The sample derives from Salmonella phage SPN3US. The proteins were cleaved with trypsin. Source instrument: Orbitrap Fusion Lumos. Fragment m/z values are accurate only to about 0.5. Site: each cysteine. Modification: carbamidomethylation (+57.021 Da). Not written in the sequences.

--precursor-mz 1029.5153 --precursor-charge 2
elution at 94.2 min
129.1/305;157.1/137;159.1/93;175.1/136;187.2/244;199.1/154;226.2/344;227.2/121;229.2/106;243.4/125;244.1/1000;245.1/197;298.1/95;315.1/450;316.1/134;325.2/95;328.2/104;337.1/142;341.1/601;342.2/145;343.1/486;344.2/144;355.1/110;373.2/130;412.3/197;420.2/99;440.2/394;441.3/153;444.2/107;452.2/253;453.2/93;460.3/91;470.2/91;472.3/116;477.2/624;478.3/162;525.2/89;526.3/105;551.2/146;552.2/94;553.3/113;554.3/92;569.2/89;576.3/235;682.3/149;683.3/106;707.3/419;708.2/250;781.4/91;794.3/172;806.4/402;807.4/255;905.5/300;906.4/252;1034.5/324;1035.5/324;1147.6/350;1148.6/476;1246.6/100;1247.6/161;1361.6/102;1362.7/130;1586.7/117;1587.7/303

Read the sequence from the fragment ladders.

The precursor, m/z 1029.5153 with charge state 2+, has neutral mass 2057.016 Da.

From the C-terminus, the y series, with water plus one proton (19.018) as its origin:
y1 175.1: +156.1 = R
y(n) 420.2: +245.1 = tentatively M + N, order unknown
y(n) 477.2: +57.0 = G
y(n) 576.3: +99.1 = V
y(n) 707.3: +131.0 = M
y(n) 806.4: +99.1 = V
y(n) 905.5: +99.1 = V
y(n) 1034.5: +129.0 = E
y(n) 1147.6: +113.1 = L/I
y(n) 1246.6: +99.0 = V
y(n) 1361.6: +115.0 = D
y(n) 1586.7: +225.1 = tentatively K/Q + P, order unknown
Gap between the last y ion and the whole peptide (MH+): 471.3 = unidentified residues

b series, reading in from the N-terminus, initial value a proton (1.007):
b(n) 187.2: +186.2 = tentatively W, or A + D, or E + G, or S + V, order unknown
b(n) 244.1: +56.9 = G
b(n) 343.1: +99.0 = V
b(n) 472.3: +129.2 = E
b(n) 569.2: +96.9 = P

Between the cleavages of b 569.2 and y 1361.6, by the precursor mass: 128.2 = K/Q

Partial sequence: <186.2>GVEP(K/Q)DVLEVVMVG<245.1>R. Mass does not tell L from I, so L stands for either.

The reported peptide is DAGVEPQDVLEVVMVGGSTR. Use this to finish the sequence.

186.2 Da is DA, whose residues add up to 186.064.
245.1 Da is GST, whose residues add up to 245.101.
The whole peptide comes to 2057.010 Da, against 2057.016 measured.

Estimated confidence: firm, 99%
Fragment matches: 175.1 y1 | 420.2 y4 | 477.2 y5 | 576.3 y6 | 707.3 y7 | 806.4 y8 | 905.5 y9 | 1034.5 y10 | 1147.6 y11 | 1246.6 y12 | 1361.6 y13 | 1586.7 y15 | 187.2 b2 | 244.1 b3 | 343.1 b4 | 472.3 b5 | 569.2 b6 | 157.1 y1-H2O | 460.3 y5-NH3 | 226.2 b3-H2O | 325.2 b4-H2O | 551.2 b6-H2O | 794.3 b8-H2O | 159.1 a2 | 315.1 a4 | 444.2 a5 | 478.3 y5 13C | 708.2 y7 13C | 807.4 y8 13C